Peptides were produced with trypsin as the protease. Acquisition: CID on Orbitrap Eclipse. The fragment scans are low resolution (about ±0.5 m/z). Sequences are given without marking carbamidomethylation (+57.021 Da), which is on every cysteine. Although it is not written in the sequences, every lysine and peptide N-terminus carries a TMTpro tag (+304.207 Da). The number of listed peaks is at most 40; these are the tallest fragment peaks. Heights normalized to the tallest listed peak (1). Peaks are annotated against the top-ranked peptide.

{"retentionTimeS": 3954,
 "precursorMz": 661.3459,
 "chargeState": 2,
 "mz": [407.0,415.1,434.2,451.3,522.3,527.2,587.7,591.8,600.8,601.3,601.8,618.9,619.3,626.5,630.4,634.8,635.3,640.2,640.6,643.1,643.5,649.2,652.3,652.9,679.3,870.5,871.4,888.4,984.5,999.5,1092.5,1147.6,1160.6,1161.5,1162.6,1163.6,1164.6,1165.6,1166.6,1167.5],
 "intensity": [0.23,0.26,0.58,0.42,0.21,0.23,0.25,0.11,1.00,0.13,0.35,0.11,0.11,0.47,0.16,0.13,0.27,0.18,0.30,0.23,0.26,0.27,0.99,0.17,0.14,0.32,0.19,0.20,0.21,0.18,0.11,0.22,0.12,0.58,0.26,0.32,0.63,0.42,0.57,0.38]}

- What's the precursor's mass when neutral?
  The m/z less the proton mass (1.00728), all multiplied by 2, is 1320.677 Da.

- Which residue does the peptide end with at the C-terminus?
  Arginine, symbol R.

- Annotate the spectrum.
  434.2 [b1] | 888.4 [y7] | 984.5 [b6] | 1147.6 [b7]

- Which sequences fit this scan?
  EFAQGFYR
Probability: 0.98
Competing matches: none

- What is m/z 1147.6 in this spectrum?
  The peak at m/z 1147.6 belongs to b7, i.e. the first 7 residues (EFAQGFY), charge 1+.

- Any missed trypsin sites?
  Missed cleavages: none.

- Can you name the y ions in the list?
  y7.

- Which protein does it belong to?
  Helicase-like (KY5_6034, A0A291QHH6), residues 790 to 797.